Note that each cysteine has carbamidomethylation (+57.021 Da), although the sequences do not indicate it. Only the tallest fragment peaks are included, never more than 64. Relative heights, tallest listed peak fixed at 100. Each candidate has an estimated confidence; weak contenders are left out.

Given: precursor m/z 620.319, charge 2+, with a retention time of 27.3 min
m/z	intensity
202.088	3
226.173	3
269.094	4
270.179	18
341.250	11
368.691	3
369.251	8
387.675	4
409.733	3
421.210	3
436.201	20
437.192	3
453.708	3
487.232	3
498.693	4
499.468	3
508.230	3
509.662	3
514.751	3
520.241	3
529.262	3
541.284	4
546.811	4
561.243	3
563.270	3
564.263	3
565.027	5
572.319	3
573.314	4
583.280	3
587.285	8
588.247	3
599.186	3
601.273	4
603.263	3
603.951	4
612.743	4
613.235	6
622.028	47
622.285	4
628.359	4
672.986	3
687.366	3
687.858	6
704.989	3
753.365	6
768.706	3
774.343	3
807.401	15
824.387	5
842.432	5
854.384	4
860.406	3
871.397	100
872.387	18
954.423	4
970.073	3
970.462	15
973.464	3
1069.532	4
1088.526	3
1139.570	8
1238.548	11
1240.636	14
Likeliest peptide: VAVVPTM(ox)GALHE (65%) / something else (35%)
Observed mass: 1238.623 Da
What each peak is: 270.179 b3; 369.251 b4; 387.675 y7 2+; 436.201 y8 2+; 587.285 int(PTM(ox)GAL); 774.343 y7; 807.401 y8-CH4SO; 871.397 y8; 970.462 y9; 1069.532 y10

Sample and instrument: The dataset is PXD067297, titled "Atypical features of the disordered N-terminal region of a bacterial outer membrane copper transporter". Sample source (organism): Caulobacter vibrioides NA1000. Sample conditions: strain: NA1000; medium: PYE. Protease: trypsin. What were the spectra measured on? timsTOF Pro.